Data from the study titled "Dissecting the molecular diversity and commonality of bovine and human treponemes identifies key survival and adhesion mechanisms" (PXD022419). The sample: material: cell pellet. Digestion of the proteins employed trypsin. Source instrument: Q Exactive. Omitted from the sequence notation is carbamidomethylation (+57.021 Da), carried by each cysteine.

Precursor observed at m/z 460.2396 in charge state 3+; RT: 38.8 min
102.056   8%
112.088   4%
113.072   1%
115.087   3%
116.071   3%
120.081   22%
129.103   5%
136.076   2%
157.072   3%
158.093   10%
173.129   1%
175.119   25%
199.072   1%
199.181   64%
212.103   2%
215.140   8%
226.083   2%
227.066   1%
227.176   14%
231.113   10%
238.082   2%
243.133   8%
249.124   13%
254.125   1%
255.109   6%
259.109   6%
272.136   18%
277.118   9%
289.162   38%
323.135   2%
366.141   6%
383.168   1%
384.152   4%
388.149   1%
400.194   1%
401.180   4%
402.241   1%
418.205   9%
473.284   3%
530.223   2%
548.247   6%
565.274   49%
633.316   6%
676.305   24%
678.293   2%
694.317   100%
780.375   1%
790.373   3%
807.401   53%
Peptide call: MKEPLFCAQVR (confidence 90%)
Theoretical neutral mass: 1377.6897 Da
Explained intensity: 14%
Bond coverage: 5 of 10
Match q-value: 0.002
Peaks accounted for:
| m/z | ion |
|---|---|
| 102.056 | imm E |
| 112.088 | imm R-NH3 |
| 120.081 | imm F |
| 158.093 | y(1)-NH3 |
| 175.119 | y(1) |
| 402.241 | y(3) |
| 473.284 | y(4) |
| 633.316 | y(5) |
| 780.375 | y(6) |
Apparently also in the isolation window: ILEFENR, charge 2, m/z 460.75; its peaks: b(2) 227.176, y(2) 289.162, y(3) 418.205, y(4) 565.274, y(5) 694.317, y(6) 807.401